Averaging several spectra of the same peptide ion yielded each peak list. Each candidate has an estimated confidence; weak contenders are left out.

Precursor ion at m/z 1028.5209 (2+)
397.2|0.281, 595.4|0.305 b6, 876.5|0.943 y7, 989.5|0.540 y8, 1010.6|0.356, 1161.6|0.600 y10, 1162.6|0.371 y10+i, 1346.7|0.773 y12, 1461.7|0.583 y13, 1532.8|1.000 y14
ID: APLEIADGQATISWLNNDK
Confidence: fairly high, 90%
Lower-ranked matches: none in contention
Molecular formula: C90H142N24O31; Calculated mass: 2055.0273 Da; Matched intensity: 89%; Cleavages seen: 6 of 18; Order not shown by the fragments: A1-I5, G8-Q9, A10-T11, S13-K19

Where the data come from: organism=Escherichia coli. Fragmented by HCD. Fragment m/z values are accurate only to about 0.5.